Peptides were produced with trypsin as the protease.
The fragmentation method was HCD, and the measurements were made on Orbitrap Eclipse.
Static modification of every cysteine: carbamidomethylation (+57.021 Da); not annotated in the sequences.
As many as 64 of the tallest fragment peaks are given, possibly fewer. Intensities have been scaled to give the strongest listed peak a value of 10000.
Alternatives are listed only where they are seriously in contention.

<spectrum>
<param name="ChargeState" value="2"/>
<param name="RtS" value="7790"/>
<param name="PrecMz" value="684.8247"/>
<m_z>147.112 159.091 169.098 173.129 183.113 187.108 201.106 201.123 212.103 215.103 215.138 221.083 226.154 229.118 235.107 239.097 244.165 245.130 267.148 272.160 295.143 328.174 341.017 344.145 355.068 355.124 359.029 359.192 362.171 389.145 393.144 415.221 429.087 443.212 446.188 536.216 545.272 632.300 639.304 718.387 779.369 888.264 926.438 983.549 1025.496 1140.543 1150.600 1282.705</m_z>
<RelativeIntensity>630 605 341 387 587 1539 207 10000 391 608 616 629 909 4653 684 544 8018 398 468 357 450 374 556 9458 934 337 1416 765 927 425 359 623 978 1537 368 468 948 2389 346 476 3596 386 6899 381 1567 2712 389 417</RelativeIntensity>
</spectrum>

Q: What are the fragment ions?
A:
ion	m/z
y1	147.112
immonium W	159.091
DV-CO internal	187.108
a2	201.123
DV internal	215.103
y2-H2O	226.154
b2	229.118
FS internal	235.107
y2	244.165
FF-CO internal	267.148
FF internal	295.143
b3	344.145
y3	359.192
DVF internal	362.171
SWD internal	389.145
b4	443.212
FSWD internal	536.216
y4	545.272
y5	632.300
y6	779.369
y7	926.438
y8	1025.496
y9	1140.543

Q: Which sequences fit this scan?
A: DLDVFFSWDPK
Conf.: confident, 99%

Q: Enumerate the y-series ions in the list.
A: y1, y2, y3, y4, y5, y6, y7, y8 and y9.

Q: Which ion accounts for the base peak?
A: m/z 201.123 is a2: the first 2 residues (DL), charge 1+, minus CO.

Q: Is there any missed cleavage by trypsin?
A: No missed cleavages.

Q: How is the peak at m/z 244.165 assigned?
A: The peak at m/z 244.165 is the ion y2, which here means the last 2 residues (PK), charge 1+.